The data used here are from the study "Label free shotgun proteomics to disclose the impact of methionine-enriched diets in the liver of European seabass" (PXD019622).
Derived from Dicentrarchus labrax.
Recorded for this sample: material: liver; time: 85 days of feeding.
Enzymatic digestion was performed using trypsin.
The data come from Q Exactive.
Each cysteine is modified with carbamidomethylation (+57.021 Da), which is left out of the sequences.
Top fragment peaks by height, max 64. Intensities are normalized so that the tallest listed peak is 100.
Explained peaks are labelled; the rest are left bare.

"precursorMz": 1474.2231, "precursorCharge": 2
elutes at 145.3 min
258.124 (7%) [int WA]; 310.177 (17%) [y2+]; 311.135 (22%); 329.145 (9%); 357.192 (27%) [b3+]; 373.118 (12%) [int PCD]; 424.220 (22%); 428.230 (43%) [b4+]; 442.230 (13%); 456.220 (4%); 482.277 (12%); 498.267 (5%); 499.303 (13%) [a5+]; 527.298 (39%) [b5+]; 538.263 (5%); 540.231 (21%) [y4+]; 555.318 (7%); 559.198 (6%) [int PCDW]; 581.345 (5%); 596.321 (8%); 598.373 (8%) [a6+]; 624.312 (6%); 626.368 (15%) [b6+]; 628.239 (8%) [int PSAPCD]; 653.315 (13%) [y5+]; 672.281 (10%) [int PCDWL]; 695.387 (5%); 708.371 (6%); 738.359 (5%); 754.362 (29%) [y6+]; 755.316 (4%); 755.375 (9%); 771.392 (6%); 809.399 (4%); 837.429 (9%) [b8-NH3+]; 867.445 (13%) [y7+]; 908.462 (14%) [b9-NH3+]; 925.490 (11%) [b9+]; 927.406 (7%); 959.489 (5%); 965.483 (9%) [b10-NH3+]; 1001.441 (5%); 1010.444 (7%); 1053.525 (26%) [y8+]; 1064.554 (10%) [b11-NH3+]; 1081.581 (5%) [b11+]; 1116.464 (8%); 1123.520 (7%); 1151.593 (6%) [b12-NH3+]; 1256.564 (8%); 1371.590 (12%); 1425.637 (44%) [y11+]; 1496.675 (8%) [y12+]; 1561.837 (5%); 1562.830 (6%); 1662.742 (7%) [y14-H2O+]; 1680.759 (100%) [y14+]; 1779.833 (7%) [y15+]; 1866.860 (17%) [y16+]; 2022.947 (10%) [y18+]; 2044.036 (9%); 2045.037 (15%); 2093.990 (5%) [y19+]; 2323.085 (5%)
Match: GLWAVVNNAGVSVPSAPCDWLTIDDYK, 0.99
Formula: C133H199N33O41S; Calculated mass: 2946.4222 Da; Precursor error: +3.2 ppm; Share of listed intensity explained: 69%; Organism: Dicentrarchus labrax; Neutral mass: 2946.432 Da